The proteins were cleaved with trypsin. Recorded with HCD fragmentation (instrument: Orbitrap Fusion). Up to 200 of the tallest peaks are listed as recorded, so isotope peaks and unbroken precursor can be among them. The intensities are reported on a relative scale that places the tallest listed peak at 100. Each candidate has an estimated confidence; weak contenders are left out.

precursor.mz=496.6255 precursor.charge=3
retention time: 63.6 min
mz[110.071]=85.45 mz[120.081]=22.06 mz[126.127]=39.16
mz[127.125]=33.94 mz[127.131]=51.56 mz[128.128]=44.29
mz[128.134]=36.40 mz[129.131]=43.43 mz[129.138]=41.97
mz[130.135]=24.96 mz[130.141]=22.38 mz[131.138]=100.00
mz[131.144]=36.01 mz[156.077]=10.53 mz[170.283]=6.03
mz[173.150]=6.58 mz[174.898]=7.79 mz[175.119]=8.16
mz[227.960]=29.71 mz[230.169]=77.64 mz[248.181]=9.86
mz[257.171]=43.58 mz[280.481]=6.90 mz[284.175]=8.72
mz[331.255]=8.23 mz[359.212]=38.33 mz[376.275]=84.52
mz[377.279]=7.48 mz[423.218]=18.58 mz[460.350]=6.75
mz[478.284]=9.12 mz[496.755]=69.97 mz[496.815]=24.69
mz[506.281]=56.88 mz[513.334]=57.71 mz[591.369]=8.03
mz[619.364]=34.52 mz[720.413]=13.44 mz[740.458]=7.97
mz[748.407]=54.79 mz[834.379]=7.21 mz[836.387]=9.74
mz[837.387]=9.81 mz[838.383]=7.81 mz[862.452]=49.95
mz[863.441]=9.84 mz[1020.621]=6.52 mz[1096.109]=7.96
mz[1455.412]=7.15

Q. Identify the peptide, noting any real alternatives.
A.
- (tmt)-EFLENLHK(tmt): secure

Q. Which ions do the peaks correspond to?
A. 110.071 Imm-H, 120.081 Imm-F, 126.127 reporter, 127.125 reporter, 127.131 reporter, 128.128 reporter, 128.134 reporter, 129.131 reporter, 129.138 reporter, 130.135 reporter, 130.141 reporter, 131.138 reporter, 131.144 reporter, 230.169 whole tag, 257.171 y(2)++, 359.212 b(1), 376.275 y(1), 377.279 y(1) 13C, 478.284 a(2), 506.281 b(2), 513.334 y(2), 591.369 a(3), 619.364 b(3), 720.413 a(4), 740.458 y(4), 748.407 b(4), 862.452 b(5)

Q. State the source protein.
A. ATP synthase F1 subunit epsilon (BcDNA:RE33866, Q0E8X8), residues 100 to 107.

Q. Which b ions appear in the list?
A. b1, b2, b3, b4 and b5.

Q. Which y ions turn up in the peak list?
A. y1, y2 and y4.

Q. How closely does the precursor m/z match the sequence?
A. The calculated m/z equals 496.6256; accordingly, the error equals -0.2 ppm.